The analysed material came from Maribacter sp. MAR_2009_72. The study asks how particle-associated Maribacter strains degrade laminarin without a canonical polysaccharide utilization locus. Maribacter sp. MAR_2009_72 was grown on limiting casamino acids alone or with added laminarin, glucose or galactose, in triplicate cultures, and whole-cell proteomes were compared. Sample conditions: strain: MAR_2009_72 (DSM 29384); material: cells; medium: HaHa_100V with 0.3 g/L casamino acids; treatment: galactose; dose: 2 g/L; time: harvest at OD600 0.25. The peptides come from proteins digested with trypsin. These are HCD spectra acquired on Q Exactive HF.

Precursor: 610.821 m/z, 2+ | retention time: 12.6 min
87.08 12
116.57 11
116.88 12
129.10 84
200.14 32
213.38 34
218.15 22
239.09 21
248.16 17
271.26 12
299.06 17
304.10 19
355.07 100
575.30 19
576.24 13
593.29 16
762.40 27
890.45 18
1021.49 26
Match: AKMQESAAGVTK
Conf.: very likely, 90%
Mods: none
Molecular formula: C50H89N15O18S
Intensity explained: 44%
Bonds covered: 5 of 11
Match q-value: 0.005
Observed mass: 1219.627 Da
Explained peaks:
| m/z | ion |
|---|---|
| 129.10 | y1-H2O+ |
| 200.14 | b2+ |
| 248.16 | y2+ |
| 575.30 | y11++ |
| 762.40 | y8+ |
| 890.45 | y9+ |
| 1021.49 | y10+ |